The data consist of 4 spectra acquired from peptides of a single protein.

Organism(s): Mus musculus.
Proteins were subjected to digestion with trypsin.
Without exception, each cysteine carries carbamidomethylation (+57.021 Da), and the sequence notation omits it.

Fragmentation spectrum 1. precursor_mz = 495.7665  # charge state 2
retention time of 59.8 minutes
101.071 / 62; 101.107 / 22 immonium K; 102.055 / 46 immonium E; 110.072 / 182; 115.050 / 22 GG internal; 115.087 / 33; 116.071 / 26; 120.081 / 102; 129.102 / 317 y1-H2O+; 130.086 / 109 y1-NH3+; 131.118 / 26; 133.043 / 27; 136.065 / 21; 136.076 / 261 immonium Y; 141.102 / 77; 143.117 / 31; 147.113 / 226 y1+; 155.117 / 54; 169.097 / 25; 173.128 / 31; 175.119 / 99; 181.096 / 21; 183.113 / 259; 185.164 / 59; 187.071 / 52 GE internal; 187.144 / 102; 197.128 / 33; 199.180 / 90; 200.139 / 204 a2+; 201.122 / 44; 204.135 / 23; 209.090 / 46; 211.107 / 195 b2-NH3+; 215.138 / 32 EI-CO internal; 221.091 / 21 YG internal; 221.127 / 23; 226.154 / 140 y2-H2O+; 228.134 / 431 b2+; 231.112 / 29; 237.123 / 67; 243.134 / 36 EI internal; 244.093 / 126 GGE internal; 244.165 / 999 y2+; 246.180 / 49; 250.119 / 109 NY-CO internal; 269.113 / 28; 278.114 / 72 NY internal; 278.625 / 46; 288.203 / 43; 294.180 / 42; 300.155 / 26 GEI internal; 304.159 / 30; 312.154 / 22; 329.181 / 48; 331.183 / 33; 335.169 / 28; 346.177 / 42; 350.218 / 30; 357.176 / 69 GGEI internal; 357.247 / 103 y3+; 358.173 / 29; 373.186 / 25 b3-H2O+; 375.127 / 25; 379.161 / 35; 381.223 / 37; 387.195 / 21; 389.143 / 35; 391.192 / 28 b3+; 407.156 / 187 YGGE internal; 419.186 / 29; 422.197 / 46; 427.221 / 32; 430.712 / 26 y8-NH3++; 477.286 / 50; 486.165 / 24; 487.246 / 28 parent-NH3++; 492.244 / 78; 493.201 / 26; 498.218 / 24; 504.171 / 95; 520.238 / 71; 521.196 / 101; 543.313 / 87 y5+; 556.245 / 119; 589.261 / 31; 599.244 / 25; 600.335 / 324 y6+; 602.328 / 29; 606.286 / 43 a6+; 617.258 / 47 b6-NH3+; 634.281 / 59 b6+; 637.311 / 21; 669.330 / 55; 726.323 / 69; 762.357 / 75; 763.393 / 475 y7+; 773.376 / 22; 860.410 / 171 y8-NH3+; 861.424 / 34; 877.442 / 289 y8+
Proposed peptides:
1. INYGGEIPK	0.99

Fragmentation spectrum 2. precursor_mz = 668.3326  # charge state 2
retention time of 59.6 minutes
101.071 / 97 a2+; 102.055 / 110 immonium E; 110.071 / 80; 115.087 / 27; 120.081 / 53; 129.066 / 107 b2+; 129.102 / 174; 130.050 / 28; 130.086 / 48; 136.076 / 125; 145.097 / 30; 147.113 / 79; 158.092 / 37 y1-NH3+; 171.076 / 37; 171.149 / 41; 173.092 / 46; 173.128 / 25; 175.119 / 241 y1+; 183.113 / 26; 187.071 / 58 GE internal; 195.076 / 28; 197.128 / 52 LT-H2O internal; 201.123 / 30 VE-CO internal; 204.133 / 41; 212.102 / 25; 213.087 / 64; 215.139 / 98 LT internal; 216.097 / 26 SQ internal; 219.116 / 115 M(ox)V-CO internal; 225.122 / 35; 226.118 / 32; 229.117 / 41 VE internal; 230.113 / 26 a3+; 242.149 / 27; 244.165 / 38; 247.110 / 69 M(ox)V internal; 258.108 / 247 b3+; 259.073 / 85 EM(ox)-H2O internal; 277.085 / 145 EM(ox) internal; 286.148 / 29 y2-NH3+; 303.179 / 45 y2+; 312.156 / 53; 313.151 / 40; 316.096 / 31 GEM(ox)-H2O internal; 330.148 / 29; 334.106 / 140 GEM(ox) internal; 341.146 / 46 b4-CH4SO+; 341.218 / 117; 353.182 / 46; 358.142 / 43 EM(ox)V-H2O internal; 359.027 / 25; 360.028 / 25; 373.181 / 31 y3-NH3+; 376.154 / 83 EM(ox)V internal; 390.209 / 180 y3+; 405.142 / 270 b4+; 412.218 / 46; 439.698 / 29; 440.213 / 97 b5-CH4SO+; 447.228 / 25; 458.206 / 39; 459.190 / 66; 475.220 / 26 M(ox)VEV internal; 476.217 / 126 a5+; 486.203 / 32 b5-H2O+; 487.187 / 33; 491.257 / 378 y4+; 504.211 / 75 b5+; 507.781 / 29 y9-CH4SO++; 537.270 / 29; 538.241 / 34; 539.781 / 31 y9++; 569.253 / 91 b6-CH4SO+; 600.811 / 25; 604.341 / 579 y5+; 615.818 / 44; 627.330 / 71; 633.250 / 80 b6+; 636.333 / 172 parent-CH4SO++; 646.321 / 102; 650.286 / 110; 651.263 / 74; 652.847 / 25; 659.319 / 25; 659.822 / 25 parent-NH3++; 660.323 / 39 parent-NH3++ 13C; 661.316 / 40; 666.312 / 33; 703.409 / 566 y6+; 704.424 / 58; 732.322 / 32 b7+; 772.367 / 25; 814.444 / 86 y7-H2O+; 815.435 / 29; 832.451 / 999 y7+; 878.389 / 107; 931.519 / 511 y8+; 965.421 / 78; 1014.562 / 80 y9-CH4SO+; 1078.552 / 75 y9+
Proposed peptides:
1. AGEM(ox)VEVLTSQR	0.99

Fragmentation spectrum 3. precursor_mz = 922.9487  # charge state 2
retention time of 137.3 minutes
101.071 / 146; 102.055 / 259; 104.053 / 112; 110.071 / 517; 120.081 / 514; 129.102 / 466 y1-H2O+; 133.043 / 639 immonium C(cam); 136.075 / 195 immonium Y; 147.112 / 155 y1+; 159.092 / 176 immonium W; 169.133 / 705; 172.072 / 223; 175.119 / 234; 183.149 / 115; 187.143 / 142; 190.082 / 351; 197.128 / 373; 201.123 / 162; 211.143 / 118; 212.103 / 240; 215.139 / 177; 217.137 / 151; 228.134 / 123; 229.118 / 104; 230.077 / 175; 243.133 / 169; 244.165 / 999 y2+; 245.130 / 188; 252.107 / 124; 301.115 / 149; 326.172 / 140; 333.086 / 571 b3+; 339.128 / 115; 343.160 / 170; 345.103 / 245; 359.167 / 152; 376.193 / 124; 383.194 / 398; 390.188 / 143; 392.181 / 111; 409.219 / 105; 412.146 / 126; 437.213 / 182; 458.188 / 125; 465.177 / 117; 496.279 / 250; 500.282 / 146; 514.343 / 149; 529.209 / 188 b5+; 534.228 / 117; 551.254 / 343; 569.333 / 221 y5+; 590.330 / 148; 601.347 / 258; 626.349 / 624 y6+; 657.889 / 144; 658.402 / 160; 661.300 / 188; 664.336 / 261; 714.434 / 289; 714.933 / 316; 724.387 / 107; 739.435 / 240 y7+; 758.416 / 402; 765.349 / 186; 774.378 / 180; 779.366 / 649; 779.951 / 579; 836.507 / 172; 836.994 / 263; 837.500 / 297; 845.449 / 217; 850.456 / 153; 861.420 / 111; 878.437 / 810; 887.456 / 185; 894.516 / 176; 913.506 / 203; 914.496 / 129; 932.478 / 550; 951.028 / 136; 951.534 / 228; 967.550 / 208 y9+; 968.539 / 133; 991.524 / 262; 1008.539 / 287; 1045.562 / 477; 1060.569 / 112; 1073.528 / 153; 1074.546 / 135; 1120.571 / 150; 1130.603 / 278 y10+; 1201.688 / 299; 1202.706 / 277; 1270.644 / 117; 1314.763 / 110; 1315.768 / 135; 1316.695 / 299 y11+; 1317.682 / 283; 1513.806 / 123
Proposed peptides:
1. DGCPVWYDIIGPLDPK	0.99

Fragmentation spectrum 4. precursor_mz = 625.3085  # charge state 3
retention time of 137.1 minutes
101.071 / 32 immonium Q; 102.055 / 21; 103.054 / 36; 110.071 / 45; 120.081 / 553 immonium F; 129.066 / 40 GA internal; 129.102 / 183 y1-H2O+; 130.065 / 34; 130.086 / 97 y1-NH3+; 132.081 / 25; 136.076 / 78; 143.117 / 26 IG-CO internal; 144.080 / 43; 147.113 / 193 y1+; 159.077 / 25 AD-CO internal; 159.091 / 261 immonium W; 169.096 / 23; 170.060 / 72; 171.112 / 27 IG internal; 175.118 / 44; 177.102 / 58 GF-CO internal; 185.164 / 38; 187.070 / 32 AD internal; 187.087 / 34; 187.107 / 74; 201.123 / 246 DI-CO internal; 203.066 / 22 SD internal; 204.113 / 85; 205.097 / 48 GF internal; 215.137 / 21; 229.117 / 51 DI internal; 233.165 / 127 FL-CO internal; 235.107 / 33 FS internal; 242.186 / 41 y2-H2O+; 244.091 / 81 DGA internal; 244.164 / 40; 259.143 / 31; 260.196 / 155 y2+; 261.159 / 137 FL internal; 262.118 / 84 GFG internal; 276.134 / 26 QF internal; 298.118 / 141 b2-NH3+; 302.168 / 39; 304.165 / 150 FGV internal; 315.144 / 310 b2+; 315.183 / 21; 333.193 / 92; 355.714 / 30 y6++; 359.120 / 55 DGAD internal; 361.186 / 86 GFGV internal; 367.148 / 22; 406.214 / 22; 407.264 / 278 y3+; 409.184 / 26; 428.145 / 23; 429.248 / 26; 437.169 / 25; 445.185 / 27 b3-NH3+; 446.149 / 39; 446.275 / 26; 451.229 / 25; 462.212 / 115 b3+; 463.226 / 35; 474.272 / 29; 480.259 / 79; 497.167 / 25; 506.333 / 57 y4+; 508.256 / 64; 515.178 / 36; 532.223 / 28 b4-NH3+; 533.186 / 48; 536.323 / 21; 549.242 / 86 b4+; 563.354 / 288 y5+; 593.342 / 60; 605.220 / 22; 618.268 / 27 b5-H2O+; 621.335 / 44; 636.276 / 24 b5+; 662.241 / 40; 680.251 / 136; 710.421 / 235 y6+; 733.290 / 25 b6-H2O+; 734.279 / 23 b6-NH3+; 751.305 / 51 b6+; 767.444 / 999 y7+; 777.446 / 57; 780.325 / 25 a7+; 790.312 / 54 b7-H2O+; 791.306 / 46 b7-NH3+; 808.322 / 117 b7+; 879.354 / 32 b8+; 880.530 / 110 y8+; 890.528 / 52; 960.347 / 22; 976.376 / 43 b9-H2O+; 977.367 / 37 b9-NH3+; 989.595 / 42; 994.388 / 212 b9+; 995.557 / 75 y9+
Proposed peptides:
1. WQFSSDGADIGFGVFLK	0.99

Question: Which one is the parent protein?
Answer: SEC14-like 3 (S. cerevisiae) (Sec14l3, Q5SQ27).

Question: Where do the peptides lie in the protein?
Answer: DGCPVWYDIIGPLDPK (94-109), INYGGEIPK (259-267), WQFSSDGADIGFGVFLK (306-322), AGEMVEVLTSQR (331-342).

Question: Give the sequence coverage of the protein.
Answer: 13% (54 of 401 residues).